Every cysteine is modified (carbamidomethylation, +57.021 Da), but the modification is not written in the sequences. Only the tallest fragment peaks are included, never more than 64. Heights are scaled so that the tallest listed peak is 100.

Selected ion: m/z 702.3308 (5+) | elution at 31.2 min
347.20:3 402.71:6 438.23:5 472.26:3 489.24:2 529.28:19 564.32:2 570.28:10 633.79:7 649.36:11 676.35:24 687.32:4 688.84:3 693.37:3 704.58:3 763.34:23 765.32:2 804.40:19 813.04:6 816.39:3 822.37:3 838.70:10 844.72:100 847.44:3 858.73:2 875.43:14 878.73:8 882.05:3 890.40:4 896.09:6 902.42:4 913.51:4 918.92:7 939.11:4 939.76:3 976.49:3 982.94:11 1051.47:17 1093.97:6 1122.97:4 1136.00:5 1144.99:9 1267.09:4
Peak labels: y10(2+) 570.28, y13(2+) +CDD 765.32, y15(2+) +HI 890.40, y16(2+) +G 918.92, y17(2+) +Q 982.94, y18(2+) +H 1051.47, y19(3+) +W 763.34, y21(3+) +PF 844.72, b4 472.26, b5 +G 529.28, b6 +F 676.35, b7 +Q 804.40, b7(2+) 402.71, b8 +A 875.43, b8(2+) 438.23, b9 +T 976.49, y19-17(2+) 1136.00
Proposed peptide: RVSEGFQATPFWHQGHICDDGRTDYAETVK [fairly confident]
Error: +3.3 ppm
Explained intensity: 69%
Bond coverage: 13 of 29
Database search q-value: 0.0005
Measured neutral mass: 3506.618 Da
Order not shown by the fragments: R1-E4, P10-F11, H16-I17, C18-D20, G21-K30

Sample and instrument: Species: Arabidopsis thaliana. Sample conditions: strain: Col-0; time: 2.5 weeks growth; medium: soil, 16 hour photoperiod. Proteolysis: trypsin. Run on Q Exactive.